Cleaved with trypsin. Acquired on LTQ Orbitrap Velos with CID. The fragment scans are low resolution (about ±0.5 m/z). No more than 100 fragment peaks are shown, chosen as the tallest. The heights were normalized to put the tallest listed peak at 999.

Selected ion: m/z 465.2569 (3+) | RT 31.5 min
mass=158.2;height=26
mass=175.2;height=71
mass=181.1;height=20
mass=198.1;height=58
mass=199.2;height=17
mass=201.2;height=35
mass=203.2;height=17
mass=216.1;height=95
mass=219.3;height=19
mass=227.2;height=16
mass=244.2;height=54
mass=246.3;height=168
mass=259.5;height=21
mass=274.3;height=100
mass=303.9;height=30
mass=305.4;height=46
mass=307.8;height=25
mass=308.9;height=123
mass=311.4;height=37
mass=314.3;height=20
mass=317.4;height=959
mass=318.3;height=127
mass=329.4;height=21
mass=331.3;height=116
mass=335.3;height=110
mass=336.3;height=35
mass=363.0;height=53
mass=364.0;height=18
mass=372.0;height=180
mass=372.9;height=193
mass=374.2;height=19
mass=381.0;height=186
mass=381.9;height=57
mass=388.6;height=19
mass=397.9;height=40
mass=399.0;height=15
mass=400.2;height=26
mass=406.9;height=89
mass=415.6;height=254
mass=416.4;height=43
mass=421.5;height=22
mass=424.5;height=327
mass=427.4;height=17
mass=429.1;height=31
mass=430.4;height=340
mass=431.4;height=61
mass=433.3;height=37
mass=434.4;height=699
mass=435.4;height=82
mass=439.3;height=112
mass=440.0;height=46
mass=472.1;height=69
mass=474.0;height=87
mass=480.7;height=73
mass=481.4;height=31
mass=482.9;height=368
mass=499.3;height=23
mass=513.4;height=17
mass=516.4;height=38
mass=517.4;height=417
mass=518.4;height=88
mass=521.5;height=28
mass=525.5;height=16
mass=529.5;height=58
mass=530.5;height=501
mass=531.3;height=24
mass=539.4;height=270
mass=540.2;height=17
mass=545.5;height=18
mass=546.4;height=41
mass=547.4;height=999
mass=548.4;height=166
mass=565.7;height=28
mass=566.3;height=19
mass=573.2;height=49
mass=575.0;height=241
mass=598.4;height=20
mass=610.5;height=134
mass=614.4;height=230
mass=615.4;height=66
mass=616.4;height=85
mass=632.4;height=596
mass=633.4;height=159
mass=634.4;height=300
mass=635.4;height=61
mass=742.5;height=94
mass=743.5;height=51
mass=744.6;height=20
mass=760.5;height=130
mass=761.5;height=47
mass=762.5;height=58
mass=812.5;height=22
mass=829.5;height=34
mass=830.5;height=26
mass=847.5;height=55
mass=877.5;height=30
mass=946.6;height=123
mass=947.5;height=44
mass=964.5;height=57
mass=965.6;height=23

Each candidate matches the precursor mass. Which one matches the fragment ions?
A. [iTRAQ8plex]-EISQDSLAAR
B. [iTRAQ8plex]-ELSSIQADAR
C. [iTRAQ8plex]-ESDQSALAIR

A, [iTRAQ8plex]-EISQDSLAAR. Count of matched b and y ions: 19 for A, 11 for B and 5 for C.

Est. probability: 99%
Fragment assignments: 547.4 (b2); 434.4 (b1); 632.4 (y6); 530.5 (b7-H2O(2+)); 517.4 (y5); 482.9 (b6(2+)); 430.4 (y4); 424.5 (y8(2+)); 634.4 (b3); 539.4 (b7(2+)); 575.0 (b8(2+)); 614.4 (y6-H2O); 381.0 (y7(2+)); 372.0 (y7-H2O(2+)); 246.3 (y2); 548.4 (b2 isotope); 633.4 (y6 isotope); 610.5 (b9(2+)); 760.5 (y7); 946.6 (b6-H2O); 439.3 (b5(2+)); 274.3 (b2(2+)); 742.5 (y7-H2O); 518.4 (y5 isotope); 474.0 (b6-H2O(2+)); 616.4 (b3-H2O); 435.4 (b1 isotope); 175.2 (y1); 635.4 (b3 isotope); 431.4 (y4 isotope); 762.5 (b4); 964.5 (b6); 847.5 (y8); 761.5 (y7 isotope); 829.5 (y8-H2O); 877.5 (b5); 158.2 (y1-NH3); 965.6 (b6 isotope)